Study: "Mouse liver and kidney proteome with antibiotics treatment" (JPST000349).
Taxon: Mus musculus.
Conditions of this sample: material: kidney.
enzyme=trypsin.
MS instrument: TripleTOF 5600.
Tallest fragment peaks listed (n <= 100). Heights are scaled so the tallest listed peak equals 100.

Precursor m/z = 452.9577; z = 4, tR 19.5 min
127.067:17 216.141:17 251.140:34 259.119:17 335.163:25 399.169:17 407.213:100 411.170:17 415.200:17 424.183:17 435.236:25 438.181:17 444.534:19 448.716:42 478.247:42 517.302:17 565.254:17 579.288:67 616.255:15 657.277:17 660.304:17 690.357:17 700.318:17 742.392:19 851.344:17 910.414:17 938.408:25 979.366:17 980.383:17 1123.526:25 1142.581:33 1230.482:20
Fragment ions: 407.213 = y3; 478.247 = y4; 579.288 = y5; 938.408 = b8; 444.534 = b11+++; 1230.482 = y10-H2O; 657.277 = b11-H2O++; 910.414 = a8
Assignment: LHGRPGC[Carbamidomethyl]C[Carbamidomethyl]YETAMTR (prob. 0.90)
Calculated monoisotopic mass: 1807.7916 Da | Bonds covered: 4 of 14 | Protein match: Peroxisomal carnitine O-octanoyltransferase (Crot, Q9DC50) | Position in protein: 431-445 | Precursor neutral mass: 1807.802 Da | Stretches of unproven order: L1-C8, Y9-E10, M13-R15